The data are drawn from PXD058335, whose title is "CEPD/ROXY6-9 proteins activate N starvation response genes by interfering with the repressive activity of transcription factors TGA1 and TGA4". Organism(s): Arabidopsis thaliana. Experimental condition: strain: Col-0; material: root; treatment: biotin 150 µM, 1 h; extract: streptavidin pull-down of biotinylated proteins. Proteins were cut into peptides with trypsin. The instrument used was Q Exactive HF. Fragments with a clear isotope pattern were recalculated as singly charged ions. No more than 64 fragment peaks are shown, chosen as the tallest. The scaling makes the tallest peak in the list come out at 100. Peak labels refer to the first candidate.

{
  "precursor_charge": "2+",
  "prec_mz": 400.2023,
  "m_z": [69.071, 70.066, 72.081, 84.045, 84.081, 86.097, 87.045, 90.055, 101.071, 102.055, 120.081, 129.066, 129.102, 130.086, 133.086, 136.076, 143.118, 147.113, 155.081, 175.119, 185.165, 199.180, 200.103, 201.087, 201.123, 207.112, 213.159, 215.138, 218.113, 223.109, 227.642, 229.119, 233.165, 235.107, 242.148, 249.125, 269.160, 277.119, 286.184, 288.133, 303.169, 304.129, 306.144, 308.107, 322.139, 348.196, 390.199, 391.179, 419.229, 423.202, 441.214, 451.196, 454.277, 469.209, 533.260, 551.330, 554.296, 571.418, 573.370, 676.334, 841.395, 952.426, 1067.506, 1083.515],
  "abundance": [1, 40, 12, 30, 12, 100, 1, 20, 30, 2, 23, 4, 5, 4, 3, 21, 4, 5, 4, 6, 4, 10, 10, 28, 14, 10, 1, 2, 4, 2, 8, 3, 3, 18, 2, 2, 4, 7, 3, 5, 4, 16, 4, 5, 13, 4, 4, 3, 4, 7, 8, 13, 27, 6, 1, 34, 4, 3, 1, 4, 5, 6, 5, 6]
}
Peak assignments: y1 = 90.055, y2 = 218.113, b2 = 235.107, b3 = 322.139, b4 = 469.209, y2-18 = 200.103, y2-17 = 201.087, b3-18 = 304.129, b4-18 = 451.196, a2 = 207.112, a4 = 441.214, int LQ = 242.148, int ASF-18 = 288.133, int ASF = 306.144, int ASFL = 419.229, Q-17 immonium = 84.045, L/I immonium = 86.097, Q immonium = 101.071, F immonium = 120.081, Y immonium = 136.076
Top hit: YASFLQA [0.98]
Monoisotopic mass: 798.3912 Da | Explained intensity: 55% | Cleavages seen: 5 of 6 | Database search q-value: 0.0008 | Stretches of unproven order: Y1-A2